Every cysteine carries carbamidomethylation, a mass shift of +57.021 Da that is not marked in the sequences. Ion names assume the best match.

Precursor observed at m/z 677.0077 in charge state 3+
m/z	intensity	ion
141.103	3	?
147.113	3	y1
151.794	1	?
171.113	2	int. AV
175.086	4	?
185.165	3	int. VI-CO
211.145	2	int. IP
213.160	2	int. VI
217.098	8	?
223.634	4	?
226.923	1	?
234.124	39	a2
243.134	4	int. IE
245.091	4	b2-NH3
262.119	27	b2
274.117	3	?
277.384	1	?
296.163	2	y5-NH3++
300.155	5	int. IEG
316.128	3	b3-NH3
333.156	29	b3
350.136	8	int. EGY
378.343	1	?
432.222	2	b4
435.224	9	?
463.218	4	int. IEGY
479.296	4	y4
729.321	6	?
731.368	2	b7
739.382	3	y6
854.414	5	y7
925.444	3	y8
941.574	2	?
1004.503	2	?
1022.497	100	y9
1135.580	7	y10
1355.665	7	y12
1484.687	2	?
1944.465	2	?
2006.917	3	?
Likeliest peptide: NFAVIEGYIPADMEGKFK
Conf.: 0.99
Other candidates: nothing close
Formula: C94H141N21O27S; Error: -0.7 ppm; Bond coverage: 12 of 17; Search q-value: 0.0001; Neutral mass: 2028.001 Da; Residues whose order the peaks leave open: N1-F2, I5-E6, M13-E14, G15-F17

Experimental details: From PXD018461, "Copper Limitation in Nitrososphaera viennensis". The sample was sourced from Nitrososphaera viennensis EN76. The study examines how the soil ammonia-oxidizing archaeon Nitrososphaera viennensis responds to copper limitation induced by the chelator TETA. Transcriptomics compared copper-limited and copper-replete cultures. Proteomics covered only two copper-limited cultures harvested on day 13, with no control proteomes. The sample: strain: EN76; material: cells; treatment: copper limitation (TETA chelator); time: 13 days; extract: TRIzol protein extract. The sample was digested using trypsin. Mass spectrometer: Q Exactive Plus. Processing: isotope clusters collapsed and converted to charge 1; other peaks left as measured.